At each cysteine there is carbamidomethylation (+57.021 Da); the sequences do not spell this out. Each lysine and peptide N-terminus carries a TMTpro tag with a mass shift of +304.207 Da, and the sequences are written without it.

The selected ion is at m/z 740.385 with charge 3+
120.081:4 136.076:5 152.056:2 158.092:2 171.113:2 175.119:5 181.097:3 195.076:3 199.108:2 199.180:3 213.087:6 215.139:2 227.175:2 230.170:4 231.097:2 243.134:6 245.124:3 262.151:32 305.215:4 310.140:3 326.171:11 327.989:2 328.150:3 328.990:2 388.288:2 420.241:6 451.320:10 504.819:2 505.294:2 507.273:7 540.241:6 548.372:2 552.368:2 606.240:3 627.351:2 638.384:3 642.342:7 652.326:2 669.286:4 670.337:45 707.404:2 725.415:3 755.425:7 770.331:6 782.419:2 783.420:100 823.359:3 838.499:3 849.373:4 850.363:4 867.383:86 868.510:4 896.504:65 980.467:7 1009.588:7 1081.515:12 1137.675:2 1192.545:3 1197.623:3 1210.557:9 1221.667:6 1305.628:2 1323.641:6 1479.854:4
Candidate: DSYLILETLPTEYDSR
Certainty: 99%
PTMs: only the fixed ones | Molecular formula: C93[13C]7H156N20[15N]2O34 | Intensity explained: 87% | Bonds covered: 14 of 15 | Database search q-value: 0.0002 | Source protein: 26S proteasome regulatory subunit 6A (Psmc3, O88685) | Observed mass: 2218.133 Da | Order not shown by the fragments: Y13-D14
Peaks accounted for:
175.12 y1
262.15 y2
540.24 y4
669.29 y5
770.33 y6
867.38 y7
980.47 y8
1081.52 y9
1210.56 y10
1323.64 y11
420.24 b1
507.27 b2
670.34 b3
783.42 b4
896.50 b5
1009.59 b6
158.09 y1-17
245.12 y2-17
849.37 y7-18
850.36 y7-17
1192.55 y10-18
1305.63 y11-18
652.33 b3-18
1221.67 b8-18
642.34 a3
755.43 a4
868.51 a5
171.11 int(PT-28)
181.10 int(PT-18)
199.11 int(PT)
199.18 int(LI-28)
213.09 int(ET-18)
215.14 int(TL)
227.18 int(LI)
231.10 int(ET)
243.13 int(LE)
310.14 int(PTE-18)
328.15 int(PTE)
606.24 int(PTEYD)
136.08 Y immonium
305.22 tag ion
Looks chimeric with: YGISLCQAILDETK, charge 3, m/z 740.41; its peaks: y1 451.32, y2 552.37, b3 638.38, b4 725.42, b5 838.50, b8 1197.62

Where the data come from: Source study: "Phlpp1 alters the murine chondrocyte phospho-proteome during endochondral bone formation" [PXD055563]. Sampled organism(s): Mus musculus. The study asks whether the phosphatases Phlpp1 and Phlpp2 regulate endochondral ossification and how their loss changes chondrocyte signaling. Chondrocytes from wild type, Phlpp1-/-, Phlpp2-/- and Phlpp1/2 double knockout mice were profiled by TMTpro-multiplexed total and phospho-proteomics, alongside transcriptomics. The sample: material: chondrocytes; extract: phosphopeptide enriched (Fe-NTA); fraction: 09. Cleavage enzyme: trypsin. Instrument of acquisition: Orbitrap Fusion Lumos.